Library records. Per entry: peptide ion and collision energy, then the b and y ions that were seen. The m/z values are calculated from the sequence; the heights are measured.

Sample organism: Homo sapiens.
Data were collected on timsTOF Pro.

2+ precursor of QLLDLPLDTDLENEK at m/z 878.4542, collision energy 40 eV
470.261 40 b4
519.241 100 y4
632.325 92 y5
793.482 23 b7
1009.556 61 b9
1173.563 78 y10
1286.647 67 y11

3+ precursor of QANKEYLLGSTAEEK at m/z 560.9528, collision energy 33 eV
314.146 18 b3
405.198 29 y3
476.235 20 y4
571.283 22 b5
577.283 27 y5
664.315 23 y6
721.336 100 y7
734.347 20 b6
776.896 33 y14^2
834.420 26 y8
847.431 18 b7

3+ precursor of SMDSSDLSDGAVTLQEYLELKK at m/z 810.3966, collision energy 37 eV
275.208 8 y2
630.419 69 y5
632.861 71 y10^2
682.395 57 y11^2
803.938 46 y14^2
847.454 100 y15^2
903.996 72 y16^2
1050.583 17 y8
1106.055 74 y20^2
1264.715 41 y10

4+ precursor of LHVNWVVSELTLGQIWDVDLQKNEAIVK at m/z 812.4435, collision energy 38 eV
639.846 100 b11^2
650.341 57 b5
673.388 48 y6
749.409 61 b6
779.417 66 y13^2
801.483 55 y7
848.478 39 b7
985.041 15 y17^2
1035.565 30 y18^2
1249.679 50 y22^2
1256.721 55 y11

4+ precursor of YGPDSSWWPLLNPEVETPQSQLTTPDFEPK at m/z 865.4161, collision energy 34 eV
1022.000 100 y18^2
1079.021 91 y19^2
1135.563 75 y20^2
1189.531 68 b10

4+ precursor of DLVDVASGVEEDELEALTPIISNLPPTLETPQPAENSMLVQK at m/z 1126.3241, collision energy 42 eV
374.240 56 y3
443.214 87 b4
542.282 91 b5
700.351 59 b7
856.441 64 b9
990.509 100 y18^2
1104.073 66 y20^2
1114.526 43 b11
1204.130 29 y22^2

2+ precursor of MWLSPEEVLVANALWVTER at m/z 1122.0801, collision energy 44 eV
405.209 39 y3
431.211 17 b3
518.243 34 b4
615.296 51 b5
690.357 100 y5
873.381 35 b7
874.478 6 y7
972.450 12 b8
988.521 44 y8
1059.558 18 y9
1085.534 25 b9
1158.627 39 y10
1184.602 33 b10
1255.639 43 b11
1499.822 6 y13
1553.803 6 b14

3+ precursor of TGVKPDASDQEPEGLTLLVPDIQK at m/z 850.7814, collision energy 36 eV
242.150 97 b5^2
503.282 86 y4
564.762 39 b11^2
600.335 46 y5
669.357 25 b7
699.404 55 y6
711.914 70 y13^2
762.862 79 b15^2
812.488 57 y7
869.928 100 b17^2
925.572 37 y8
926.470 69 b18^2
976.005 36 b19^2
977.012 57 y18^2
999.474 44 b10
1026.619 48 y9
1083.052 71 y20^2
1128.517 67 b11
1196.725 69 y11
1422.820 90 y13

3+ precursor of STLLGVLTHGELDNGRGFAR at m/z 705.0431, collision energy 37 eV
302.171 35 b3
389.209 75 y7^2
446.723 77 y8^2
472.277 19 b5
571.345 16 b6
596.297 37 y11^2
664.826 57 y12^2
715.350 53 y13^2
771.892 100 y14^2
777.411 5 y7
821.426 63 y15^2
849.937 76 y16^2
892.438 16 y8
906.479 57 y17^2
922.536 43 b9
963.021 53 y18^2
1013.545 44 y19^2
1328.645 54 y12

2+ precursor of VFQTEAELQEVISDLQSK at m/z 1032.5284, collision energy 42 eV
234.145 75 y2
247.144 84 b2
362.203 100 y3
375.203 87 b3
476.250 73 b4
590.314 65 y5
605.293 54 b5
676.330 38 b6
677.346 76 y6
790.430 50 y7
805.373 85 b7
889.499 66 y8
918.457 38 b8
1018.542 44 y9
1046.515 38 b9
1146.600 55 y10
1259.684 42 y11
1274.626 38 b11
1388.727 7 y12
1459.764 29 y13